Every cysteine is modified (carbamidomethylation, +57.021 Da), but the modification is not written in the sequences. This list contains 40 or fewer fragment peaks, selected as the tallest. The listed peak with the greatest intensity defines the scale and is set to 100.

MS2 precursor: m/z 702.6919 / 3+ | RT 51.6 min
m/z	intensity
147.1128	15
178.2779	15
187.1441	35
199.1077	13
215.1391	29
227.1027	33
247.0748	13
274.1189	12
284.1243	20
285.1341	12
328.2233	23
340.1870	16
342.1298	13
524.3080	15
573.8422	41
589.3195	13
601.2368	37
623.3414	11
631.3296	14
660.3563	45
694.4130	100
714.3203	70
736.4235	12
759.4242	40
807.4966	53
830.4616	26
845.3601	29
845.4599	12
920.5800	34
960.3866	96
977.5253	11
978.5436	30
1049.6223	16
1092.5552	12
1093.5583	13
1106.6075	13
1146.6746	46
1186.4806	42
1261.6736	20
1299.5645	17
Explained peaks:
y1: 147.1128
internal-LT-CO: 187.1441
internal-PE-CO: 199.1077
internal-LT: 215.1391
internal-PE: 227.1027
internal-MD: 247.0748
b2: 285.1341
internal-PEL: 340.1870
internal-DPE: 342.1298
y4: 524.3080
y10²⁺: 573.8422
b6: 601.2368
y6: 694.4130
b7: 714.3203
y7: 807.4966
b8: 845.3601
y8: 920.5800
b9: 960.3866
y9: 1049.6223
y10: 1146.6746
b11: 1186.4806
b12: 1299.5645
Rank 1: HFGSGDLMDPELLGLTYIK (near certain, 99%)
Modifications: none
Precursor error: +1.7 ppm
Share of listed intensity explained: 69%
Backbone bonds with an ion: 11 of 18
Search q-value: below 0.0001
Precursor neutral mass: 2105.054 Da

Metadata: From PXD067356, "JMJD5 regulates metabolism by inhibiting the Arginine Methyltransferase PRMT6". The study's record names Homo sapiens and Mus musculus. Sample details: genotype: JMJD5 catalytically dead mutant. Protease for the digest: trypsin. Which instrument and fragmentation? Orbitrap Fusion Lumos and HCD.